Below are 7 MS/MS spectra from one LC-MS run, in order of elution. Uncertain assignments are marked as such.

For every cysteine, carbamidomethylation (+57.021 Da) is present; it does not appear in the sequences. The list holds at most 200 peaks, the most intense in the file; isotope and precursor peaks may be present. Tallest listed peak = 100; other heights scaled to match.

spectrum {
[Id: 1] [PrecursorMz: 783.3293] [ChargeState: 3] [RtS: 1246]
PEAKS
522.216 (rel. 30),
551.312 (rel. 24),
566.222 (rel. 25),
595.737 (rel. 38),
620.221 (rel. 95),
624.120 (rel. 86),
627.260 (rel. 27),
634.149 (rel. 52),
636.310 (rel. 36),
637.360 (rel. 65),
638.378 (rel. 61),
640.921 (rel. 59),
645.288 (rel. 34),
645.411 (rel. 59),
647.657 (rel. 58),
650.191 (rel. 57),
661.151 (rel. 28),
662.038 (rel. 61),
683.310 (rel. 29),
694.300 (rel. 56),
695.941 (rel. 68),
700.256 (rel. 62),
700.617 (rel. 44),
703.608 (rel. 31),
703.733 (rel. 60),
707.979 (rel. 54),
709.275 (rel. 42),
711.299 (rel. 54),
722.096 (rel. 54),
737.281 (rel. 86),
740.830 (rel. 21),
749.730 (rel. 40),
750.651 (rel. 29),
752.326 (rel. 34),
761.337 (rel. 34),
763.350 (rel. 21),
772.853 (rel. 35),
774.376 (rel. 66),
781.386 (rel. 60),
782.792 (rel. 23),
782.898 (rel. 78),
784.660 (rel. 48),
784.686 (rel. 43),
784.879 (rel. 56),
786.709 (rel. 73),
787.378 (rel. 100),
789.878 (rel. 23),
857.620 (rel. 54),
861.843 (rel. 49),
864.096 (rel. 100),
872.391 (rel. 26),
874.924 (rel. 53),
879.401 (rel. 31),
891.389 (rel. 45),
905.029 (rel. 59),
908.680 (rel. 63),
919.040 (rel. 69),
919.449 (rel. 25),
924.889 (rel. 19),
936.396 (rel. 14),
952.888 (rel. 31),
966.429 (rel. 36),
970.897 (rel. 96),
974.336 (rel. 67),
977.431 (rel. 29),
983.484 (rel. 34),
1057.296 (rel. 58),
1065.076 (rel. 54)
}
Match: AATYPSGGGSSTGGDDSSSQVDSEK isolated at M+1
Confidence: uncertain
Runners-up: n/a
Matched peaks: y12(2+) 627.260; y7-H2O 774.376; y8 879.401; b11 936.396; y9 966.429; y21(2+) 970.897

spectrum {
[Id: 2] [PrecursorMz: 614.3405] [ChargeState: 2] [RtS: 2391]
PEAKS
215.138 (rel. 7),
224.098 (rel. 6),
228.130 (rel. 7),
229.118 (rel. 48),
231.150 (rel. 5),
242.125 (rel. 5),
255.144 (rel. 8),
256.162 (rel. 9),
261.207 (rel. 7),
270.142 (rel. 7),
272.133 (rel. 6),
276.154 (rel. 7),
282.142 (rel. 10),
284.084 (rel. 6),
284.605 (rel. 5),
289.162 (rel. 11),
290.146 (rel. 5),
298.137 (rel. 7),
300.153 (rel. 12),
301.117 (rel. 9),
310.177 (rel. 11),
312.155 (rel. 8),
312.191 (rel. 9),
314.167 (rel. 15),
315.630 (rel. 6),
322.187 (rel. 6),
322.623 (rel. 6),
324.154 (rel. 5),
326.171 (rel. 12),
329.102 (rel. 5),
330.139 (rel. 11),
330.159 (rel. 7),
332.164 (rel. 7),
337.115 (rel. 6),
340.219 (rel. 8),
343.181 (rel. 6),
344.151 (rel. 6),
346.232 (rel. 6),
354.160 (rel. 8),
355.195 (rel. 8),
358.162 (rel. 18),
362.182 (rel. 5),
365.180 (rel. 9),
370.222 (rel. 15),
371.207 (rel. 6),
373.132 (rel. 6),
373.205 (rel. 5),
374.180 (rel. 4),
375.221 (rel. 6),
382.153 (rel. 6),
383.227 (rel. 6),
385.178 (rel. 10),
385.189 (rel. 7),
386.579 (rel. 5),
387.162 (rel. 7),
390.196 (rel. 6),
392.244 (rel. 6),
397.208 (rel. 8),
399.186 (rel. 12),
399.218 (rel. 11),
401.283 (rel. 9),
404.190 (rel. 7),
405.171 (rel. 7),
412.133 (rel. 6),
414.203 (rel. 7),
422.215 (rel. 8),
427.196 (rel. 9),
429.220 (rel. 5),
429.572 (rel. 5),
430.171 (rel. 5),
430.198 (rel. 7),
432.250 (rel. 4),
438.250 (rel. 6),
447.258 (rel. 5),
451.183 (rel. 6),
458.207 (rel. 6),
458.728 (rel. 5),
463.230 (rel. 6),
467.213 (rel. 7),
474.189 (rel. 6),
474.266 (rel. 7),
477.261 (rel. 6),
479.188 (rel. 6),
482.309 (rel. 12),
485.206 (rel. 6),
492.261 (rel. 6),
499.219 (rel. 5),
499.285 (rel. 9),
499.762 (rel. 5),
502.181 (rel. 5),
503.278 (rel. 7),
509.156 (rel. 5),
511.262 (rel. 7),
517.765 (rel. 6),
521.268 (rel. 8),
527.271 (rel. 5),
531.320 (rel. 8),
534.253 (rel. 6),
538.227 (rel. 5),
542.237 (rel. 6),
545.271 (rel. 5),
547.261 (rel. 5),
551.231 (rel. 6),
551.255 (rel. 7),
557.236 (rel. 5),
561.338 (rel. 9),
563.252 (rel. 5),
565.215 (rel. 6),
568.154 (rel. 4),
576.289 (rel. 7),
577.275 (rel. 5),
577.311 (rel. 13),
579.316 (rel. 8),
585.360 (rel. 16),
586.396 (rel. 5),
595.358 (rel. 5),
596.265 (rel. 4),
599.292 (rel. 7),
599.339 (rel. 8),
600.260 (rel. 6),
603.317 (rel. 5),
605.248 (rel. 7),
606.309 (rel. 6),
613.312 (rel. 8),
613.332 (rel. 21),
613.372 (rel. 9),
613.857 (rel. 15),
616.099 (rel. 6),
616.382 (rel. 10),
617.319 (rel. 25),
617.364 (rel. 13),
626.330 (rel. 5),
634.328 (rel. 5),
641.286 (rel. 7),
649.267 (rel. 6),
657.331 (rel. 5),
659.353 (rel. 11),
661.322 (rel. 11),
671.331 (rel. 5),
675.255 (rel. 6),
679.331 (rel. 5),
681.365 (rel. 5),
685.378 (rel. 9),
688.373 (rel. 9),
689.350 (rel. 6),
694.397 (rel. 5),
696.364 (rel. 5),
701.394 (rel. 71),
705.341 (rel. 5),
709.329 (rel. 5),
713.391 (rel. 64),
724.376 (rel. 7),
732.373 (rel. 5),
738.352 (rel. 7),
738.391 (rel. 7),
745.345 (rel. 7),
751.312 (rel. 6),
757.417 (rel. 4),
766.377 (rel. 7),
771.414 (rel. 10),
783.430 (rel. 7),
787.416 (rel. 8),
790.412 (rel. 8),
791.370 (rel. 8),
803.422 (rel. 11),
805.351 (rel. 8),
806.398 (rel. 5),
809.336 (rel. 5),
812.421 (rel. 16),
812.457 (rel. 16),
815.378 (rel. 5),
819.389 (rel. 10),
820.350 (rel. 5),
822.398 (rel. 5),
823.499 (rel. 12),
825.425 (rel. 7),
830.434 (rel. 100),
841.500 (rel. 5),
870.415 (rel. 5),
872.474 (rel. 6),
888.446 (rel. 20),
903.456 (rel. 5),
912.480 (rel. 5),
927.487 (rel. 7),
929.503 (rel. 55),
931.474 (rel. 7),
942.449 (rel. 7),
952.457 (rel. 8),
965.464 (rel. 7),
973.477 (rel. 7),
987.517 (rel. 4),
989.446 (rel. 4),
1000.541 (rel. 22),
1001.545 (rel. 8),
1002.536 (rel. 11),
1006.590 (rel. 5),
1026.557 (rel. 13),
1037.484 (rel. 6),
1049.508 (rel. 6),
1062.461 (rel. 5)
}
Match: TVVDVPLVDNR isolated at M+1
Confidence: probable
Runners-up: n/a
Matched peaks: y2-NH3 272.133; y2 289.162; y3-NH3 387.162; b4-H2O 397.208; y3 404.190; y6-NH3 696.364; y6 713.391; y7 812.457; b8 823.499; y8 927.487; y9 1026.557

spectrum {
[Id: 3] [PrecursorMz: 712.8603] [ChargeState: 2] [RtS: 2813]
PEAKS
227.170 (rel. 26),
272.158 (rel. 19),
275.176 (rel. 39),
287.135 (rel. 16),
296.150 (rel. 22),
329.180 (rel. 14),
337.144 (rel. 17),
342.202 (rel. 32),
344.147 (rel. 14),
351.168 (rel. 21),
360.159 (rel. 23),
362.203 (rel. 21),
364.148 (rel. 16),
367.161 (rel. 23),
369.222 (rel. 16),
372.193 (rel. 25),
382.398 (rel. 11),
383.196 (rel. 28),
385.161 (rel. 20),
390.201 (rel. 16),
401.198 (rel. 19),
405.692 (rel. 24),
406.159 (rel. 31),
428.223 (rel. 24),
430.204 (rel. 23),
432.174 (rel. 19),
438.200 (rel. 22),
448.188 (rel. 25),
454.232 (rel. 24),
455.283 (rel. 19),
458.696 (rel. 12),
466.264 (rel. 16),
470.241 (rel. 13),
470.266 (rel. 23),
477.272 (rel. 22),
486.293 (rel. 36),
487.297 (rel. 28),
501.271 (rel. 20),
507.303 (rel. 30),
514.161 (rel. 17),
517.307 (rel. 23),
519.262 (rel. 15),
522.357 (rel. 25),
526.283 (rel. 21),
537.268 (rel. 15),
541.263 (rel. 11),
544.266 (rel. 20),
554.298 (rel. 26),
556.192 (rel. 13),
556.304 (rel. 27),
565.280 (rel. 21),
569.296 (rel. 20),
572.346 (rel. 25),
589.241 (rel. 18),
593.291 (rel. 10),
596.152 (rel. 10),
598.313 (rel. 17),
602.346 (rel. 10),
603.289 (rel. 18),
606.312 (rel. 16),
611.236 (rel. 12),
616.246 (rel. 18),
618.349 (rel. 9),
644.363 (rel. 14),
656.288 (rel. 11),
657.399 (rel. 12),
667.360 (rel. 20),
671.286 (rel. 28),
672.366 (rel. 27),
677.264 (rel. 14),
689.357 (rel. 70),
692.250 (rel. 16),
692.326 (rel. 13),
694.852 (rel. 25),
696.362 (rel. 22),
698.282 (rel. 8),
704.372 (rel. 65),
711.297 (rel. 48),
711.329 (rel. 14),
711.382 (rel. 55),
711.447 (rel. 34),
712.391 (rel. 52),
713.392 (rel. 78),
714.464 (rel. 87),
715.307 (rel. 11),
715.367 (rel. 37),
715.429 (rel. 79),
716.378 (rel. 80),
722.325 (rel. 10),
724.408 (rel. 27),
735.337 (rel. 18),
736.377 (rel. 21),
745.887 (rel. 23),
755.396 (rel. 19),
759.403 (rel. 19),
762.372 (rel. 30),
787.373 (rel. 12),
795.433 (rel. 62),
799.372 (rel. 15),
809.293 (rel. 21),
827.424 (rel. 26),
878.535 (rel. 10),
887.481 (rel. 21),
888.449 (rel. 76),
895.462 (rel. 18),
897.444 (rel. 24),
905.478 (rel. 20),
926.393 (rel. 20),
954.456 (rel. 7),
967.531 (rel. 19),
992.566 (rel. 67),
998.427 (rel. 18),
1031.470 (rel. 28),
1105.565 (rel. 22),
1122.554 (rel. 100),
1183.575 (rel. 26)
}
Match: (+26)-LYSFAQGDTLQR
Confidence: uncertain
Runners-up: n/a
Matched peaks: a2 275.176; a3 362.203; b3-H2O 372.193; b3 390.201; y4 517.307; b4-H2O 519.262; b4 537.268; y6 689.357; y8 888.449; b10 1122.554

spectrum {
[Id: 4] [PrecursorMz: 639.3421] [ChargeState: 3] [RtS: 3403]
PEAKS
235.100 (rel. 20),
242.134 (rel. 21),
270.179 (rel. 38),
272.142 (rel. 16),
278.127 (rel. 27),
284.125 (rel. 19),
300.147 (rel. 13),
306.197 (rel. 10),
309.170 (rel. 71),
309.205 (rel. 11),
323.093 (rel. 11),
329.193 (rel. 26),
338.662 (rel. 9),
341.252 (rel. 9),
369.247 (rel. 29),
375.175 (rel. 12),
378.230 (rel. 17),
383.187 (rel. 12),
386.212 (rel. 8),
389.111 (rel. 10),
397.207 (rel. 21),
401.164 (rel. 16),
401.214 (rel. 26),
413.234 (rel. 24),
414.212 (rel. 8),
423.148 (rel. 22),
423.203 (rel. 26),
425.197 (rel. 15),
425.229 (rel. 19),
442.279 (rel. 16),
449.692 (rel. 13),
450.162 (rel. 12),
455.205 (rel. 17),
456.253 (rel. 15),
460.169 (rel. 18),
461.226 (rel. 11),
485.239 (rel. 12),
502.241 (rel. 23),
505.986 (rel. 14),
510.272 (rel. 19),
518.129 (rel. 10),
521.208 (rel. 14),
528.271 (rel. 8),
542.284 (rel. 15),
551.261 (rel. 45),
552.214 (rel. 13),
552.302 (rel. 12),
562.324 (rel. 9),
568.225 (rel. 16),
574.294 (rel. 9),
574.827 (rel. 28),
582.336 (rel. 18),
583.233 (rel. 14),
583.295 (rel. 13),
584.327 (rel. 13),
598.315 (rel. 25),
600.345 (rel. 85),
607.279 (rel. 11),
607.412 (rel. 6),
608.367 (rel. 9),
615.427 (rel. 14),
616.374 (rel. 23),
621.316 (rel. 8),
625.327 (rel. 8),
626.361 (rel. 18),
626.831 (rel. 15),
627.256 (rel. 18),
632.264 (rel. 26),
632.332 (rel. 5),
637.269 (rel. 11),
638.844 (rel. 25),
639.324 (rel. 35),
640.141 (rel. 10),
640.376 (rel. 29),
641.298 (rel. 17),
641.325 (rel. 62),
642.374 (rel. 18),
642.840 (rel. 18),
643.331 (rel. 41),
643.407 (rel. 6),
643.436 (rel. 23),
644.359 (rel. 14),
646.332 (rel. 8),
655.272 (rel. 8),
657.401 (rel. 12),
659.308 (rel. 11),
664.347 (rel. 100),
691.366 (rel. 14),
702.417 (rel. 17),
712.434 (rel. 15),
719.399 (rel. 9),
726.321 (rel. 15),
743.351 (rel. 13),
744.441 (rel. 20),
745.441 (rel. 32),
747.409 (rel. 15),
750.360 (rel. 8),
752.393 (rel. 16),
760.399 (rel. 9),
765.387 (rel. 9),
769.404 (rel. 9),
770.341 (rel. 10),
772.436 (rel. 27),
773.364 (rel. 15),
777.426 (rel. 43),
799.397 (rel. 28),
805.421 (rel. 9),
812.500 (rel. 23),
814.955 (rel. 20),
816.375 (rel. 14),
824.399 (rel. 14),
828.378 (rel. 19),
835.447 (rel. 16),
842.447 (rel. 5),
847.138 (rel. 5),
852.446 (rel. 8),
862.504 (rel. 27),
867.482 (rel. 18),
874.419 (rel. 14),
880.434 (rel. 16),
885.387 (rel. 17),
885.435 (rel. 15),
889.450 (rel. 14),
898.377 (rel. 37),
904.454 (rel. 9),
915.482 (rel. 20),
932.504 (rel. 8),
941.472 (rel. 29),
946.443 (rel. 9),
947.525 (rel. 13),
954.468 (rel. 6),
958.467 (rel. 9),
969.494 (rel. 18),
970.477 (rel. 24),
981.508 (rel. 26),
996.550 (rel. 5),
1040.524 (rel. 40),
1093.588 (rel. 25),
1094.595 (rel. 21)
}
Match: VIGVLN(deam)GDEAAVILQTM(ox)R
Confidence: probable
Runners-up: n/a
Matched peaks: b3 270.179; a4 341.252; b4 369.247; y3 423.203; y4 551.261; y5-CH4SO 600.345; y5-H2O 646.332; y5 664.347; b8-NH3 752.393; y6-NH3 760.399; y14-H2O(2+) 765.387; b8 769.404; y6 777.426; y7-CH4SO 812.500; y16(2+) 852.446; b9-H2O 880.434; y8 947.525; b10 969.494; b11 1040.524

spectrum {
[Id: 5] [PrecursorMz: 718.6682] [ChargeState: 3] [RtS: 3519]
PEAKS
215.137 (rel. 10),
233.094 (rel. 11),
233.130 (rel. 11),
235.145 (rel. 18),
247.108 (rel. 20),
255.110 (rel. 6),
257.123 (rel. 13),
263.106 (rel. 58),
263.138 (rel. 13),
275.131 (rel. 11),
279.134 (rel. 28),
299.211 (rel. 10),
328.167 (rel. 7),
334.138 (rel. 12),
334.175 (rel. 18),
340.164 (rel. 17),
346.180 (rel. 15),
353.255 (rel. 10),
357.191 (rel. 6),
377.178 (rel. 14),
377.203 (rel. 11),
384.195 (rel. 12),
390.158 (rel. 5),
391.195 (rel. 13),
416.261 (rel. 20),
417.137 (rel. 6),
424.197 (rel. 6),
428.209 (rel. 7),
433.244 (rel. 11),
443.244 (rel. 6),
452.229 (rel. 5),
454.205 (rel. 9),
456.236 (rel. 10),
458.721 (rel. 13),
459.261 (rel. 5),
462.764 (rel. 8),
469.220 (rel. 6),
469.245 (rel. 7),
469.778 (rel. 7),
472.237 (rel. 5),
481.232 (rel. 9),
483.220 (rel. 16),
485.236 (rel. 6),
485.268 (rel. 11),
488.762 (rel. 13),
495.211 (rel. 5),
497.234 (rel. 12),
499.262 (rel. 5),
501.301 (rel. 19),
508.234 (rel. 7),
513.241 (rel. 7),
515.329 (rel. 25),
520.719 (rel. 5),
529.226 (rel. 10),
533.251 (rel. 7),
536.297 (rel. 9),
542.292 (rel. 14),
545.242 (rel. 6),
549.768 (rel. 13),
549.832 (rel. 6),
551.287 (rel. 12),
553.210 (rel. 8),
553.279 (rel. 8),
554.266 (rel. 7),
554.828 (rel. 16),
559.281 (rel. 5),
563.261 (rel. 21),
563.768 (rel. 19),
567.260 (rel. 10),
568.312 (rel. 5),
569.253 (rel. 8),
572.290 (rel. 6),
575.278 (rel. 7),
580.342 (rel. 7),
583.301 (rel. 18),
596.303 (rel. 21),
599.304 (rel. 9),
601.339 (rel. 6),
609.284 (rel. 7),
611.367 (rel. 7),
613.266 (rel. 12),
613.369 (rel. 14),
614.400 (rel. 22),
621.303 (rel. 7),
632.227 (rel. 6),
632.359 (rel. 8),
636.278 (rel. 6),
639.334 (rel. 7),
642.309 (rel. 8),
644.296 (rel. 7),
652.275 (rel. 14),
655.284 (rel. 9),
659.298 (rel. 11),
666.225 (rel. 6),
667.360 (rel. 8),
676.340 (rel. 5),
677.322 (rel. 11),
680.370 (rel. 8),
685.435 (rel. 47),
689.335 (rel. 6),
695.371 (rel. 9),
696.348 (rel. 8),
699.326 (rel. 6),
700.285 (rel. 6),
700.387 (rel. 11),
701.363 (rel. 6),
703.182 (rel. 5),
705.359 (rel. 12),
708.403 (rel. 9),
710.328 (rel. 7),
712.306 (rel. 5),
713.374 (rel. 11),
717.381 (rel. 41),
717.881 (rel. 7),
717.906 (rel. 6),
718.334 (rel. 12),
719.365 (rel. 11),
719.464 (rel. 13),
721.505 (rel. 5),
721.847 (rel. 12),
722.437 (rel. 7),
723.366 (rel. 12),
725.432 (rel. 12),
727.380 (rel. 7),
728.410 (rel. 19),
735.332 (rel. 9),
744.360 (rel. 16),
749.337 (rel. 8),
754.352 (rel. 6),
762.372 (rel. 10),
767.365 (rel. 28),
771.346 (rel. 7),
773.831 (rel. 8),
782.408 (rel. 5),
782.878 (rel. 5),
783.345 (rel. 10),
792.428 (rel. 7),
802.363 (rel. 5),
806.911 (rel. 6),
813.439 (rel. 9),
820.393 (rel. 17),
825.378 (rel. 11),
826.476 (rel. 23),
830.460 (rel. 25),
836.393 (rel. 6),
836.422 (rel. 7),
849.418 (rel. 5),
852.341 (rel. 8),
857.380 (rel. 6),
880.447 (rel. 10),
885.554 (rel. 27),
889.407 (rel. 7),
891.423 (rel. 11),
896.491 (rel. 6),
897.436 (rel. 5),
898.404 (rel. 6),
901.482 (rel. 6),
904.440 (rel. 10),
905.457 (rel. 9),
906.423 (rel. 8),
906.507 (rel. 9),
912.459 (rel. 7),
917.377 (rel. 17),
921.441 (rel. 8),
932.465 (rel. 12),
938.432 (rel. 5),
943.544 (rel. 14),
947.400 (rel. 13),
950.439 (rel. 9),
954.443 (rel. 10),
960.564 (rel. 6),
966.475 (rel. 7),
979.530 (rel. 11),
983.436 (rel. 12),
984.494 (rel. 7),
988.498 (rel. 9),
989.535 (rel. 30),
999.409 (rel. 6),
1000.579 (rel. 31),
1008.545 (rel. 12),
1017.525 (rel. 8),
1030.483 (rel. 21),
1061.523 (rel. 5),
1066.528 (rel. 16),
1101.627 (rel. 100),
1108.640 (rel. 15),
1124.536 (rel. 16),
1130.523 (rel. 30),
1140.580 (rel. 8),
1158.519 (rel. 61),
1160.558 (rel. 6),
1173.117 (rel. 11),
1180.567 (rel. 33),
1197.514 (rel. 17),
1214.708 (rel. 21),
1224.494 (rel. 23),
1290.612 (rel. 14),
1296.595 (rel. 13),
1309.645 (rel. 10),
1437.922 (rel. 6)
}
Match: YGLYVVDEANIETHGM(ox)VPM
Confidence: uncertain
Runners-up: YGLYVVDEANIETHGMVPM(ox) [outside chance]
Same sequence; the site is what is uncertain.
Matched peaks (top candidate): y2 247.108; y3-H2O 328.167; b3 334.175; y3 346.180; a4 469.245; b4 497.234; a5 568.312; b5 596.303; b6 695.371; y8 917.377; b8-H2O 921.441; b17(2+) 954.443; y9 1030.483; b10 1124.536; y11-H2O 1197.514

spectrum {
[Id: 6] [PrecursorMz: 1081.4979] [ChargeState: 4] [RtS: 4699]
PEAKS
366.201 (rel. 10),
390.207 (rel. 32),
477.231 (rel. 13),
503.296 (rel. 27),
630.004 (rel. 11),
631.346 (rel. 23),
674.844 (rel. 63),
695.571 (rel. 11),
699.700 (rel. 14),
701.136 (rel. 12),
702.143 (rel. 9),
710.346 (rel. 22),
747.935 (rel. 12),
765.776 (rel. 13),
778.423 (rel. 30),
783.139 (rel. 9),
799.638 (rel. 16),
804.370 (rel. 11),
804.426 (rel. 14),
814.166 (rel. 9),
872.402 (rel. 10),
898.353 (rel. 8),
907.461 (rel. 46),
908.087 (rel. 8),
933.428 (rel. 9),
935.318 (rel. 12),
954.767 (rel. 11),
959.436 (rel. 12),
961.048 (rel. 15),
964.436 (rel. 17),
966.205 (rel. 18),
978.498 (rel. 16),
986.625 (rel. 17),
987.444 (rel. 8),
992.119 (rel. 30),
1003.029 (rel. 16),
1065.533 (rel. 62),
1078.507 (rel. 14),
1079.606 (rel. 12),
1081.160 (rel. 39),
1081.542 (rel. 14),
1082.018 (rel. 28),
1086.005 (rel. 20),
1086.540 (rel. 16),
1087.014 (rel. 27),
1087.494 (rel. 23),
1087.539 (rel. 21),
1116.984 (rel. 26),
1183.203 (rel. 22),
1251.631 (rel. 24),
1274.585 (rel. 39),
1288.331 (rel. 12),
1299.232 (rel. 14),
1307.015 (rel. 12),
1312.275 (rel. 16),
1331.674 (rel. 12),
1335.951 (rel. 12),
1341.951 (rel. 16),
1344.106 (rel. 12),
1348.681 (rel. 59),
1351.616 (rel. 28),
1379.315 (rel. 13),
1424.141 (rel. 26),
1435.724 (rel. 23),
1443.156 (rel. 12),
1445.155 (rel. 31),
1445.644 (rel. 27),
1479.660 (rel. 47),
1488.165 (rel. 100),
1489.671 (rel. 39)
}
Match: HLLHAEEGTWLN(-nh3)IDGFHM(ox)GIGGDDSWSPSVSAEFQLSAGR
Confidence: outside chance
Runners-up: n/a
Matched peaks: y4 390.207; y5 503.296; y6 631.346; y13(2+) 674.844; y7 778.423; b24(3+) 872.402; y8 907.461; y9 978.498; y10 1065.533; y12 1251.631; y13-NH3 1331.674; y13 1348.681; b25(2+) 1351.616; y14 1435.724; b27-NH3(2+) 1479.660; b27(2+) 1488.165

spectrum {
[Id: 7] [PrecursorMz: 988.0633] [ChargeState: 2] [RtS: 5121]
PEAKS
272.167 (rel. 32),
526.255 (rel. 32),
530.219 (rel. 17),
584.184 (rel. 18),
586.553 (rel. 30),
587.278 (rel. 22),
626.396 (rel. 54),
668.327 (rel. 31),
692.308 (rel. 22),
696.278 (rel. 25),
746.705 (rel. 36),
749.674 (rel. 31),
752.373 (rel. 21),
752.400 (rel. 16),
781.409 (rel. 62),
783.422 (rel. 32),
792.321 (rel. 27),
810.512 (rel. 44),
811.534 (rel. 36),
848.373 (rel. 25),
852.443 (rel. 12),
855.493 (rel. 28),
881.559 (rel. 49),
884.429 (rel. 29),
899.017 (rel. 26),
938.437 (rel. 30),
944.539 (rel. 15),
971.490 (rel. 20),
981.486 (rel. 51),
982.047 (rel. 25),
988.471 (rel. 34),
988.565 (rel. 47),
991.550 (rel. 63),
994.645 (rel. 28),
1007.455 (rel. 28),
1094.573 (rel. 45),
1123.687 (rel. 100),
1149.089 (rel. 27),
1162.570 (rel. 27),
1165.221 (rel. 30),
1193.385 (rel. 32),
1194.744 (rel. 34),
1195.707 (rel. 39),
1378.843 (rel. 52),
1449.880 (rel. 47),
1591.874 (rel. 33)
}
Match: no confident match

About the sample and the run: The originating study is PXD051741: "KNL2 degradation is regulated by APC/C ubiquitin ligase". The sample material stems from Arabidopsis thaliana. GS-tagged KNL2 was affinity-purified on IgG magnetic beads from PSB-D cell extracts, separated by SDS-PAGE, and the gel lanes were sliced and digested in-gel with trypsin. Peptides were run on a C18 nanoLC coupled to a maXis plus UHR-QTOF with DDA and CID. Recorded for this sample: extract: IgG bead affinity purification, in-gel tryptic digest. The proteins underwent trypsin digestion. Spectra from maXis.